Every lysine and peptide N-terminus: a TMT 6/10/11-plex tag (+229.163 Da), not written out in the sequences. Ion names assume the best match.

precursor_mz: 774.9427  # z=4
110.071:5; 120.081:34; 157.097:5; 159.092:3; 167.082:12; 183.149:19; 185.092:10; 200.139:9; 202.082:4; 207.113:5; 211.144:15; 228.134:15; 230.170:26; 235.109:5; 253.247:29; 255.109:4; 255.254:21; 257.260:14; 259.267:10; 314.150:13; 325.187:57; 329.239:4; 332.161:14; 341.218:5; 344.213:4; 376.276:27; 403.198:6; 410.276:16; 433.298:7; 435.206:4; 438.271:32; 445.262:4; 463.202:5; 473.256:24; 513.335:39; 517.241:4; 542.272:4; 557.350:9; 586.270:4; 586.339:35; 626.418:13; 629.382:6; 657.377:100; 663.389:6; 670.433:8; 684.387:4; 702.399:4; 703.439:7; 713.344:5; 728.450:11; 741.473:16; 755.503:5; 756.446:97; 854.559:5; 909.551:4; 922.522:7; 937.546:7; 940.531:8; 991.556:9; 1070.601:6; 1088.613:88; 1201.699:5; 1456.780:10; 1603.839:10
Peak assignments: 376.276 [y1 +K], 513.335 [y2 +H], 626.418 [y3 +L], 991.556 [y6 +SFM], 1088.613 [y7 +P], 1201.699 [y8 +I], 344.213 [b1 +N], 473.256 [b2 +E], 586.339 [b3 +L], 657.377 [b4 +A], 756.446 [b5 +V], 940.531 [b7 +PS], 1070.601 [y7-H2O], 922.522 [b7-H2O], 445.262 [a2], 629.382 [a4], 728.450 [a5], 157.097 [internal PS-CO], 167.082 [internal PS-H2O], 183.149 [internal PI-CO], 185.092 [internal PS], 200.139 [internal IN-CO], 202.082 [internal NS], 207.113 [internal SF-CO], 211.144 [internal PI], 228.134 [internal IN], 235.109 [internal SF], 314.150 [internal PSF-H2O], 325.187 [internal PIN], 332.161 [internal PSF], 341.218 [internal INL], 403.198 [internal PSFA], 438.271 [internal PINL], 463.202 [internal PSFM], 517.241 [internal PSFAN], 713.344 [internal PSFMLH], 110.071 [H immonium], 120.081 [F immonium], 230.170 [whole tag]
Candidate sequences: {"NELAVPSFANSVPINLIPSFMLHK": "secure, 99%"}
Elemental formula: C138[13C]8H232N32[15N]2O37S
Calculated mass: 3095.7247 Da
Precursor mass error: +5.5 ppm
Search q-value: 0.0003
Measured neutral mass: 3095.742 Da
Order taken from the database: P6-S7, F8-L16, S19-M21
Probable second peptide in the scan: VFVQPHYLENFVQASFNALTEGK (4+), giving 433.298 [y2], 663.389 [y4], 703.439 [b4], 937.546 [b6], 1456.780 [b10], 1603.839 [b11]

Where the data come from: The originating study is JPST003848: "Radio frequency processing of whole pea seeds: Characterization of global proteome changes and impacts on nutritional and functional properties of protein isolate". Species: Lathyrus oleraceus subsp. oleraceus. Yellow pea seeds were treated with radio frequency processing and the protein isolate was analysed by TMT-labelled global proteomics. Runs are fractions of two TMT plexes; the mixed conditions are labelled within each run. Sample conditions: material: seed protein isolate. Peptides were generated by digestion with trypsin. Acquisition instrument: Q Exactive.